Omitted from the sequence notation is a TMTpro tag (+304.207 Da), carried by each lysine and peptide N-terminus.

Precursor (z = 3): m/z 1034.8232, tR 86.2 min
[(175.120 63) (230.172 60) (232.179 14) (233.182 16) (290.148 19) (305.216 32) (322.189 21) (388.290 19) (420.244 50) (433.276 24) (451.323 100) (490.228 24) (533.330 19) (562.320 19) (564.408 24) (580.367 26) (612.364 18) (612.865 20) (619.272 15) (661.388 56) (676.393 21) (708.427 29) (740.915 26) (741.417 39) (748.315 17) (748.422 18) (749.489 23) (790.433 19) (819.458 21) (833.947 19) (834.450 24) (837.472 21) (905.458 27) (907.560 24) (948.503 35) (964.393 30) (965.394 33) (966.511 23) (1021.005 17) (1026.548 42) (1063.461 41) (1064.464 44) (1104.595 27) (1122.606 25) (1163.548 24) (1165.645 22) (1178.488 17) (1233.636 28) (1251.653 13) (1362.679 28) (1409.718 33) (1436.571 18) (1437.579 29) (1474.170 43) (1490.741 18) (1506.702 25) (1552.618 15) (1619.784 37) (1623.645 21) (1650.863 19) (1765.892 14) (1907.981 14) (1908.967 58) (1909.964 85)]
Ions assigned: y1 175.120; y2 290.148; y4 490.228; y5 619.272; y6 748.315; y8 964.393; y9 1063.461; y10 1178.488; y12 1436.571; b5(2+) 612.364; b6(2+) 676.393; b7(2+) 740.915; b9(2+) 833.947; whole tag 305.216; b5(2+) isotope 612.865; b7(2+) isotope 741.417; b9(2+) isotope 834.450; y8 isotope 965.394; y9 isotope 1064.464; y12 isotope 1437.579
Proposed sequence: KVEEEQEADEEDVSEEEAEDR, very strong
Modified residues: only the fixed ones | Formula: C114[13C]14H202N28[15N]4O56 | Calculated mass: 3101.4294 Da | Precursor error: +5.9 ppm | Intensity explained: 30% | Bond coverage: 12 of 20 | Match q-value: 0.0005 | Protein's organism: Mus musculus | Observed mass: 3101.448 Da

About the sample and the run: Organism of origin: Mus musculus. Sample conditions: run type: fraction series; material: hippocampus; fraction: 15. The proteins had been digested by trypsin. The spectra come from Orbitrap Exploris 480, and fragmentation was by HCD.